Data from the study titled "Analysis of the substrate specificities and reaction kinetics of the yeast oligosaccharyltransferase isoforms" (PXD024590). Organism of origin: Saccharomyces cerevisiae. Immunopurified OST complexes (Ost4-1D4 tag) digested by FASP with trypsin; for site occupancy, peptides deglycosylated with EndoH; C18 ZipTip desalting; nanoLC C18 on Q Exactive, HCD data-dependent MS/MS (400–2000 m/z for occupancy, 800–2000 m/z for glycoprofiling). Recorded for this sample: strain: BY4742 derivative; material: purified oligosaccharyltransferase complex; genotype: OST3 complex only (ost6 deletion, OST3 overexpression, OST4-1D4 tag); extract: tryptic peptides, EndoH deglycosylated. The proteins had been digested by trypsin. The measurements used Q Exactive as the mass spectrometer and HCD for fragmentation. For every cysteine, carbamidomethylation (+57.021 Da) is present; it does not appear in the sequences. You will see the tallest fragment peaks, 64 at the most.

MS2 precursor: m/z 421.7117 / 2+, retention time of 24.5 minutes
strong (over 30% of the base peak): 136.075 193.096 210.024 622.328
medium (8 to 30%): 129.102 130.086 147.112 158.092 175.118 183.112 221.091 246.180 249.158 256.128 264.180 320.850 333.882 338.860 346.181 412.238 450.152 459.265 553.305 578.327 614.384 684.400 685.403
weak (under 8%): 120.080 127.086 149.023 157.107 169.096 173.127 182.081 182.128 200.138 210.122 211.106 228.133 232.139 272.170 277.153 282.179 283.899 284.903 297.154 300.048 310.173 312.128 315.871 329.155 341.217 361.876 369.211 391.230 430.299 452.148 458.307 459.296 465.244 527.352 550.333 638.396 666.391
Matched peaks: y(1)+ +R 175.118, y(2)+ +G 232.139, y(3)+ +N 346.181, y(4)+ +I 459.265, y(5)+ +Y 622.328, b(2)+ +GY 221.091, y(1)-H2O+ 157.107, y(1)-NH3+ 158.092, y(3)-NH3+ 329.155, a(2)+ 193.096, int. IN-CO 200.138, int. IN 228.133, int. YI-CO 249.158, int. YI 277.153, imm. Y 136.075
Best candidate: GYYINGR 0.98
PTMs: none | Error: +0.7 ppm | Matched intensity: 44% | Cleavages seen: 5 of 6 | Protein match: FAS1 domain-containing protein YLR001C (YLR001C, Q07895) | Protein's organism: Saccharomyces cerevisiae | Measured neutral mass: 841.409 Da | Stretches of unproven order: G1-Y2
Likely co-fragmented peptide: RPELGLR [z=2] - y(4)+ 458.307, b(5)+ 553.305, b(6)+ 666.391, y(6)+ 684.400